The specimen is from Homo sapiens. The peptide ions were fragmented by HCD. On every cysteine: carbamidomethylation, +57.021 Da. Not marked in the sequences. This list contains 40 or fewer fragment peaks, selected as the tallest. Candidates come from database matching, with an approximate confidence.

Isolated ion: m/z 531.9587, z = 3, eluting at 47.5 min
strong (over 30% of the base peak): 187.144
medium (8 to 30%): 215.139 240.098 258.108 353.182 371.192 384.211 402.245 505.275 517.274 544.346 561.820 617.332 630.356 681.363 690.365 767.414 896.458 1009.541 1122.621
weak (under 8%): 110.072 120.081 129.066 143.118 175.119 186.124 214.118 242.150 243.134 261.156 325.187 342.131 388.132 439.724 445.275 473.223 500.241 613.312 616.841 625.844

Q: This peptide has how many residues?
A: 13 amino acid residues.

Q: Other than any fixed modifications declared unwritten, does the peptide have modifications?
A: No, nothing to report.

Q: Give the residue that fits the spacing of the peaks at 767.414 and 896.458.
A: The gap amounts to 129.044; the matching residue is glutamate (E) at residue mass 129.043.

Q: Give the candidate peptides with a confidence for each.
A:
* TLEQILEHLDNLR (prob. 0.99)

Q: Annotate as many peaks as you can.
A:
- 187.144: a2
- 767.414: y6
- 1009.541: y8
- 896.458: y7
- 215.139: b2
- 258.108: internal-EQ
- 681.363: y11-H2O^2+
- 630.356: y5
- 505.275: y8^2+
- 690.365: y11^2+
- 384.211: y6^2+
- 617.332: y10-NH3^2+
- 517.274: y4
- 561.820: y9^2+
- 371.192: internal-LEQ
- 240.098: internal-EQ-H2O
- 402.245: y3
- 1122.621: y9
- 353.182: internal-LEQ-H2O
- 110.072: imm H
- 625.844: y10^2+
- 175.119: y1
- 616.841: y10-H2O^2+
- 243.134: internal-LE
- 439.724: y7-H2O^2+
- 500.241: y4-NH3
- 242.150: internal-QI

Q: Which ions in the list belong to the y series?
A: y1, y3, y4, y5, y6, y7, y8, y9, y10 and y11.

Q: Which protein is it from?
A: Integrator complex subunit 3 (INTS3, Q68E01), residues 920 to 932.